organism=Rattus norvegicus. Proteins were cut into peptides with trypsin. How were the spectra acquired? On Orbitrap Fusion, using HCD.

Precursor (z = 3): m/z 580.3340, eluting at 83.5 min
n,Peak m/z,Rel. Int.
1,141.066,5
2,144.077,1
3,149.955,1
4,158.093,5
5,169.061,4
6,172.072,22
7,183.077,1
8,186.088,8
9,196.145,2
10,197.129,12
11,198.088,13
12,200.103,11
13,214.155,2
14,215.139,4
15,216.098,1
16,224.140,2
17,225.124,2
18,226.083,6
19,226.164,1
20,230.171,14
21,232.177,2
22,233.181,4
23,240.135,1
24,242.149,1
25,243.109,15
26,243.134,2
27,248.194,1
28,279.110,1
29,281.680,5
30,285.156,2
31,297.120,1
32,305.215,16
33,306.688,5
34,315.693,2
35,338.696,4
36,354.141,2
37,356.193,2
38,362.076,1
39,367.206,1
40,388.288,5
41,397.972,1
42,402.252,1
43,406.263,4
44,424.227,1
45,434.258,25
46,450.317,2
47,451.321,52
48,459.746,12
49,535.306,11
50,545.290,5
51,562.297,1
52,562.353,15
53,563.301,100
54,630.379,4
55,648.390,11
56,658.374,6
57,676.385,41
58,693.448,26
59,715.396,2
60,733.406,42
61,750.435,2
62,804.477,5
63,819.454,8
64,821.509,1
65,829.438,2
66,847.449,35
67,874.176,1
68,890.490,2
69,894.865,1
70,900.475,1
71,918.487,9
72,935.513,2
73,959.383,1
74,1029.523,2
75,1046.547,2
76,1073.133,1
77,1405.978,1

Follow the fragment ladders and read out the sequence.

At charge 3+, a precursor m/z of 580.3340 gives a neutral mass of 1737.980 Da.

From the C-terminus, the y series, with water plus one proton (19.018) as its origin:
y1 451.321: +432.303 = K(+304.21)
y3 693.448: +242.127 = perhaps E + L/I (order unknown)
y4 821.509: +128.061 = Q
Beyond the last y ion, up to the whole peptide (MH+): 917.48 = residues not identified by this step

b series, N-terminal end first, starting from the mass of a proton (1.007):
b1 434.258: +433.251 = E with the terminal +304.21
b2 563.301: +129.043 = E
b3 676.385: +113.084 = L/I
b4 733.406: +57.021 = G
b5 847.449: +114.043 = N
b6 918.487: +71.038 = A
b7 1046.547: +128.060 = Q
How far from the last b ion to MH+ minus water? 674.43 = residues not identified by this step

Reading, N- to C-terminus: (+304.21)-EELGNAQ{242.127}K(+304.21) (unresolved stretches are given as masses). Mass does not tell L from I, so L stands for either.

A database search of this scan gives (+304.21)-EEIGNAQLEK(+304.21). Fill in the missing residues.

LE accounts for the 242.127 gap (calc. 242.127).
Whole peptide: calculated 1737.976 Da, measured 1737.980.

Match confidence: near certain, 99%
Fragment ions: 144.077 (GN-CO internal) | 158.093 (NA-CO internal) | 172.072 (GN internal) | 186.088 (NA internal) | 200.103 (AQ internal) | 214.155 (QL-CO internal) | 215.139 (EI-CO internal) | 225.124 (EI-H2O internal) | 226.164 (y1++) | 242.149 (QL internal) | 243.109 (GNA internal) | 243.134 (EI internal) | 281.680 (y2-H2O++) | 285.156 (IGN internal) | 305.215 (tag ion) | 356.193 (IGNA internal) | 402.252 (y4-H2O++) | 406.263 (a1) | 434.258 (b1) | 451.321 (y1) | 535.306 (a2) | 545.290 (b2-H2O) | 562.353 (y2-H2O) | 563.301 (b2) | 648.390 (a3) | 658.374 (b3-H2O) | 676.385 (b3) | 693.448 (y3) | 715.396 (b4-H2O) | 733.406 (b4) | 804.477 (y4-NH3) | 819.454 (a5) | 821.509 (y4) | 829.438 (b5-H2O) | 847.449 (b5) | 890.490 (a6) | 900.475 (b6-H2O) | 918.487 (b6) | 1029.523 (b7-NH3) | 1046.547 (b7)